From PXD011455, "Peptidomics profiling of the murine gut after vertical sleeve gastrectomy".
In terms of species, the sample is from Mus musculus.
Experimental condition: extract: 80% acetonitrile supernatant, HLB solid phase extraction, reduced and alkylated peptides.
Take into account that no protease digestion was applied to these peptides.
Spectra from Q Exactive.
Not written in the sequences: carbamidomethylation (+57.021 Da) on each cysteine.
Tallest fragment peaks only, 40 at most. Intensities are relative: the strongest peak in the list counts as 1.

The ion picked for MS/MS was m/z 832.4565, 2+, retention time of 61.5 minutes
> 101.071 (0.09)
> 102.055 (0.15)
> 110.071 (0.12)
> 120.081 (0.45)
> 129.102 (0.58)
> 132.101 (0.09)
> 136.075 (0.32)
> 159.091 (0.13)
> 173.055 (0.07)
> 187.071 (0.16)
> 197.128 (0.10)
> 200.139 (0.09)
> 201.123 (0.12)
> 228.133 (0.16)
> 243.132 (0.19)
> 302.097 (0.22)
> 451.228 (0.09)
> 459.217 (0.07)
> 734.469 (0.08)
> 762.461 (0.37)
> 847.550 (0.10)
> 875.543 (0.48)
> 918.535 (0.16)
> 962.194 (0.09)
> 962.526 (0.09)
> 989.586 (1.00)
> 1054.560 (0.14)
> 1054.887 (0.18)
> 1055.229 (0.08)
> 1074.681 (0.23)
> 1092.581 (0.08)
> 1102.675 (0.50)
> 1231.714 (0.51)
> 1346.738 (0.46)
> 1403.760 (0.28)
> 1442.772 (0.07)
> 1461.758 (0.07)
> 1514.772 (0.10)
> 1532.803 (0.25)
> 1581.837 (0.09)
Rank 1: APGPRGLIINLEDGEI
ID confidence: very strong
Lower-ranked matches: -
PTMs: none
Chemical formula: C73H122N20O24
Share of listed intensity explained: 63%
Cleavages seen: 8 of 15
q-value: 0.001
Protein match: Colipase (Clps, Q9CQC2)
Protein's organism: Mus musculus
Precursor neutral mass: 1662.898 Da
Residues the ladder does not order: A1-I8
Interpreted peaks: 132.101 [y1]; 762.461 [b8]; 875.543 [b9]; 989.586 [b10]; 1102.675 [b11]; 1231.714 [b12]; 1346.738 [b13]; 1403.760 [b14]; 1532.803 [b15]; 243.132 [y2-H2O]; 734.469 [a8]; 847.550 [a9]; 1074.681 [a11]; 173.055 [internal DG]; 187.071 [internal GE]; 200.139 [internal IN-CO]; 228.133 [internal IN]; 302.097 [internal EDG]; 102.055 [E immonium]